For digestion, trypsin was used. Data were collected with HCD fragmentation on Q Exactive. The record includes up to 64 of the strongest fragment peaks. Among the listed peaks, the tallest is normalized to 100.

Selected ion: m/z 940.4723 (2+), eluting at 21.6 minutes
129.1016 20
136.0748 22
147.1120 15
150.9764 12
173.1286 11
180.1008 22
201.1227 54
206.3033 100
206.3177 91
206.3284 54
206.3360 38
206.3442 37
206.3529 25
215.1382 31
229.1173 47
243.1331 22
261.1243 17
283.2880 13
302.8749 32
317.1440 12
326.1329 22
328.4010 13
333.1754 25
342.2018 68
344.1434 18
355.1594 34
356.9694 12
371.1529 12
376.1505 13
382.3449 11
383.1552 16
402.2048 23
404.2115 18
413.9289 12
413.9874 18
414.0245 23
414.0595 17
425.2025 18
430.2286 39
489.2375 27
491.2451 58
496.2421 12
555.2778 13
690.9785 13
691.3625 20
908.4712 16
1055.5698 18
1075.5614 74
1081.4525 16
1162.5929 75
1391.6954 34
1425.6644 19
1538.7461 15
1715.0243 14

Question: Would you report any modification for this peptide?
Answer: Yes. The peptide carries the following: oxidation on M4.

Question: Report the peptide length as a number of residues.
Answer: 18 residues long.

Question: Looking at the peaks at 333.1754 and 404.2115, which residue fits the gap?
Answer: The observed gap, 71.0361, agrees with the residue mass of alanine (A), 71.0371.

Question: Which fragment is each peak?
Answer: y1 +K at 147.1120 | y3 +GE at 333.1754 | y4 +A at 404.2115 | y5 +S at 491.2451 | y7 +TV at 691.3625 | y11 at 1075.5614 | y12 +S at 1162.5929 | y14 +TQ at 1391.6954 | y15 +M[+15.9949] at 1538.7461 | b2 +DI at 229.1173 | b3 +L at 342.2018 | b4 +M[+15.9949] at 489.2375 | y1-H2O at 129.1016 | a2 at 201.1227 | prec-CH4SO^2 at 908.4712 | internal TQS at 317.1440

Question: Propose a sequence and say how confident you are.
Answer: DILM[+15.9949]TQSPSSLTVSAGEK
Estimated confidence: secure